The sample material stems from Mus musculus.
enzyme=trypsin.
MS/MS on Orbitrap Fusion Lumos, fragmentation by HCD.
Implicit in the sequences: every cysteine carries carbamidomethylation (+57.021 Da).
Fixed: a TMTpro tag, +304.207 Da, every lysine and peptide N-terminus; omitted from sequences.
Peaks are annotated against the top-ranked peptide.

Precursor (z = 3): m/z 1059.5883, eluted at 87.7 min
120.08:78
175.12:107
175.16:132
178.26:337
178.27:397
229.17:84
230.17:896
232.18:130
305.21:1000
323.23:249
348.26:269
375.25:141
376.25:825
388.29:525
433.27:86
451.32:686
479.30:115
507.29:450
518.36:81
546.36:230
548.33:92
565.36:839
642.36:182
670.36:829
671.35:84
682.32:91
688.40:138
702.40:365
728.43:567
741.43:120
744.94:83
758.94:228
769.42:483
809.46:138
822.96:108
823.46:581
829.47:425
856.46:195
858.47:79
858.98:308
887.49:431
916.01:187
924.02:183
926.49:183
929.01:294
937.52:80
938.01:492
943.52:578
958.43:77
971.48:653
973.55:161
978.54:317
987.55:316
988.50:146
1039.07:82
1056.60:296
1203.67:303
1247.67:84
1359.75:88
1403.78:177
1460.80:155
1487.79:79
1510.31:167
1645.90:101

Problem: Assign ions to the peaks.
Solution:
451.32	y1 +K
565.36	y2 +N
728.43	y3 +Y
829.47	y4 +T
943.52	y5 +N
1056.60	y6 +I
1203.67	y7 +F
1460.80	y10 +GTV
376.25	b1 +A
507.29	b2 +M
670.36	b3 +Y
769.42	b4 +V
856.46	b5 +S
971.48	b6 +D
1403.78	b7 +K
702.40	b7^2
758.94	b8^2 +L
1645.90	b9 +E
823.46	b9^2
858.98	b10^2 +A
887.49	b11^2 +G
938.01	b12^2 +T
987.55	b13^2 +V
548.33	y2-NH3
926.49	y5-NH3
929.01	b12-H2O^2
978.54	b13-H2O^2
348.26	a1
479.30	a2
642.36	a3
741.43	a4
120.08	imm F
305.21	whole tag

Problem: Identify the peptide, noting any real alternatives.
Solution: AMYVSDKLEAGTVFINTYNK
P(correct): 99%

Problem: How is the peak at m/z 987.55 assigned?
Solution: Identity of m/z 987.55: b13^2 - the first 13 residues (AMYVSDKLEAGTV), charge 2+.

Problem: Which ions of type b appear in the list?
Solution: b1, b2, b3, b4, b5, b6, b7, b8, b9, b10, b11, b12 and b13.